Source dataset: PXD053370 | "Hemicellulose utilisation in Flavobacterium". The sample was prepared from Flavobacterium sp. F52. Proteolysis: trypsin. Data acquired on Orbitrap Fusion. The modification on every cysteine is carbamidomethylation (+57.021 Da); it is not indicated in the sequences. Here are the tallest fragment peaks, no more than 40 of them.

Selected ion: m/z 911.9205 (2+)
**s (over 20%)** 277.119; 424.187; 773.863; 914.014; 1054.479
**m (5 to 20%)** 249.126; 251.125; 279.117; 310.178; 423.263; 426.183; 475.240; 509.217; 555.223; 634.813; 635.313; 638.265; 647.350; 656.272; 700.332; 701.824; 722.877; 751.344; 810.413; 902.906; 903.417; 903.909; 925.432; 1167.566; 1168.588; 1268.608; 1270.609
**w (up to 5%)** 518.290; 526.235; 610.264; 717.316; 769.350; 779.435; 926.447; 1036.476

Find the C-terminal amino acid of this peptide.
Lysine (K)

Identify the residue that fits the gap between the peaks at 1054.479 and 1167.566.
With a residue mass of 113.084, leucine or isoleucine (L/I) matches the gap of 113.087.

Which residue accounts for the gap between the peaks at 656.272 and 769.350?
A residue mass of 113.084, that of leucine or isoleucine (L/I), matches the observed gap of 113.078.

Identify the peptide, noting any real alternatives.
FEFMTIEDYSHLYK
ID confidence: 99%
Lower-ranked matches: nothing close

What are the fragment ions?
{"249.126": "a2+", "277.119": "b2+", "279.117": "int. FM", "310.178": "y2+", "423.263": "y3+", "424.187": "b3+", "555.223": "b4+", "634.813": "y10++", "635.313": "y10++ 13C", "638.265": "b5-H2O+", "647.350": "y5+", "656.272": "b5+", "700.332": "y11++", "751.344": "b6-H2O+", "769.350": "b6+", "773.863": "y12++", "810.413": "y6+", "902.906": "parent-H2O++", "903.417": "parent-NH3++", "925.432": "y7+", "1036.476": "y8-H2O+", "1054.479": "y8+", "1167.566": "y9+", "1268.608": "y10+"}

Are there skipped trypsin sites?
No site was missed.

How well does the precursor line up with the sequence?
The m/z should be 911.9215 in theory, so the error is -1.1 ppm.

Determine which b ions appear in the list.
b2, b3, b4, b5 and b6.

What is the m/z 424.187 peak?
Peak at m/z 424.187, assigned b3+: the first 3 residues (FEF), charge 1+.